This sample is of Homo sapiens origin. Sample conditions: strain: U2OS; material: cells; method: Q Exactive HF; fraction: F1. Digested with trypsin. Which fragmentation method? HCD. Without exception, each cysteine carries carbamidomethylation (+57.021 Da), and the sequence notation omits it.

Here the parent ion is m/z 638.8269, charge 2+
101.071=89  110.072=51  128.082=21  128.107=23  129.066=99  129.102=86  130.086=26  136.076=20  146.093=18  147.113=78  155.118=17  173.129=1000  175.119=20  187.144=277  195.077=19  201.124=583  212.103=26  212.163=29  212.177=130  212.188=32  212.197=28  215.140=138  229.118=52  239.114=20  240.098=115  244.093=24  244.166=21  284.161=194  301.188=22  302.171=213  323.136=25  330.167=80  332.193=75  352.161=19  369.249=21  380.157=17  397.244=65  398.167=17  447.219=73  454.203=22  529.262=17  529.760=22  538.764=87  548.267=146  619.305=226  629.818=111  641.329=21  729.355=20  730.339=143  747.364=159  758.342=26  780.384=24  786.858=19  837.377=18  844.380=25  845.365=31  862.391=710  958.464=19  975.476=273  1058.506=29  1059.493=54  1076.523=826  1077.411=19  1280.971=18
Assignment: TVTLDQATDNAK (near certain)
Molecular formula: C52H89N15O22
Calculated mass: 1275.6307 Da
Bonds covered: 10 of 11
Observed mass: 1275.639 Da
Ion assignments:
- imm. Q, 101.071
- y1-H2O, 129.102
- y1-NH3, 130.086
- y1, 147.113
- a2, 173.129
- internal TL-CO, 187.144
- b2, 201.124
- internal TL, 215.140
- internal LD, 229.118
- internal DQ, 244.093
- b3-H2O, 284.161
- b3, 302.171
- internal TLD, 330.167
- y3, 332.193
- b4-H2O, 397.244
- y4, 447.219
- y10-H2O²⁺, 529.760
- y10²⁺, 538.764
- y5, 548.267
- y6, 619.305
- p-H2O²⁺, 629.818
- y7-H2O, 729.355
- y7-NH3, 730.339
- y7, 747.364
- y8-H2O, 844.380
- y8-NH3, 845.365
- y8, 862.391
- y9, 975.476
- y10-H2O, 1058.506
- b10, 1059.493
- y10, 1076.523